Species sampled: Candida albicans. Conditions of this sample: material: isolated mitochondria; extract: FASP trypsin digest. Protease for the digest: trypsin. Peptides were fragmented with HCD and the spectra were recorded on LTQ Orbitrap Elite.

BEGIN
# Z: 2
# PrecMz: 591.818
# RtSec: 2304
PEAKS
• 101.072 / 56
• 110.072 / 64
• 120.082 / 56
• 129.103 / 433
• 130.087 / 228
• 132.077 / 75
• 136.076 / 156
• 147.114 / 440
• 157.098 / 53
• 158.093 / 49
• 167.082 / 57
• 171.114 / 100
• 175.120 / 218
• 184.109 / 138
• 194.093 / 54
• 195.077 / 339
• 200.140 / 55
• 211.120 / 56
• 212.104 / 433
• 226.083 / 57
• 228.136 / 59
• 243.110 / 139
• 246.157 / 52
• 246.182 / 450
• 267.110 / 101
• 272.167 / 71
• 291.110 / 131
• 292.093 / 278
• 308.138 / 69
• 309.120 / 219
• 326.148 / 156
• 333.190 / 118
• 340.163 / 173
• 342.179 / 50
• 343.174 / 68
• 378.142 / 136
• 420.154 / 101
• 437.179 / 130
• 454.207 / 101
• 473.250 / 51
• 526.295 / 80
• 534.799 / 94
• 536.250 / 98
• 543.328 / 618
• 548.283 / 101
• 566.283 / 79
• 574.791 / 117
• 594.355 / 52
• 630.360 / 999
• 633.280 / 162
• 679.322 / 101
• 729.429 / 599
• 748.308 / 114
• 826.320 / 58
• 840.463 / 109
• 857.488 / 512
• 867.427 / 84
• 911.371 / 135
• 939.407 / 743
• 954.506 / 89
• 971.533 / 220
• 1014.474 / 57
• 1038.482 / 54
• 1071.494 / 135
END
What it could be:
1. NPNQVSPLSAR | very strong
Mods: none
Monoisotopic mass: 1181.6153 Da
Explained intensity: 52%
Backbone bonds with an ion: 9 of 10
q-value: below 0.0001
From protein: Ergosterol biosynthetic protein 28 (ERG28, Q5AD51)
Location: 49-59
Identified fragments:
175.12	y1
246.16	y2
333.19	y3
543.33	y5
272.17	y5^2
630.36	y6
729.43	y7
857.49	y8
971.53	y9
534.80	y10^2
212.10	b2
326.15	b3
454.21	b4
158.09	y1-17
840.46	y8-17
954.51	y9-17
194.09	b2-18
195.08	b2-17
308.14	b3-18
309.12	b3-17
437.18	b4-17
536.25	b5-17
184.11	a2
243.11	internal NQ
340.16	internal PNQ
101.07	Q immonium
Another precursor seems to contribute: LGGNYMSSAQR, 2+, precursor 592.28. Ions: b2 171.11, b3 228.14, b4 342.18, y5 548.28, y6 679.32